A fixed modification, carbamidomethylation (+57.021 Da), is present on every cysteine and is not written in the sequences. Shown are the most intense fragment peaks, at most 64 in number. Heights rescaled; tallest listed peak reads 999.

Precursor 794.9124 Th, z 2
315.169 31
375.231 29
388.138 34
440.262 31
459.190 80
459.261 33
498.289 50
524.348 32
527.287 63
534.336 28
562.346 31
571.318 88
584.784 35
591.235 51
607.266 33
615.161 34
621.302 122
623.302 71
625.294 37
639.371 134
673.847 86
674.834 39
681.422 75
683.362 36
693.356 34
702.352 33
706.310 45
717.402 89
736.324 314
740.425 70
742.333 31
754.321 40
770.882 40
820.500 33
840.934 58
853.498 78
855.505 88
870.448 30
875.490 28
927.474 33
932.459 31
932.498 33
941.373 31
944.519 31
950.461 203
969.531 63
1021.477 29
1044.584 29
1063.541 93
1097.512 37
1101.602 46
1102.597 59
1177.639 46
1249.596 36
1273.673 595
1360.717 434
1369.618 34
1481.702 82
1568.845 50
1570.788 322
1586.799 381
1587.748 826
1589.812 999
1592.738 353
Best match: DISPLLK[+86.0368]DPDSFR
Confidence: 90%
Alternative assignments: none
PTMs: hydroxyisobutyrylation on K7 | Molecular formula: C71H113N17O24 | Monoisotopic mass: 1587.8144 Da | Mass error: -2.6 ppm | Cleavages seen: 6 of 12 | From protein: Adenine phosphoribosyltransferase (Aprt, P08030) | Residues: 28-40 | Taxon: Mus musculus
Ions assigned:
621.302: y5+
736.324: y6+
950.461: y7+
1063.541: y8+
1273.673: y10+
1360.717: y11+
639.371: b6+
853.498: b7+
932.459: y7-H2O+

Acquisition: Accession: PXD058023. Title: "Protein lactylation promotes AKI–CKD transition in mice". Species sampled: Mus musculus. Sample details: material: kidney. Proteolytic enzyme: trypsin. The spectra were recorded on timsTOF Pro. The software merged each recognised isotope cluster into one peak at charge 1.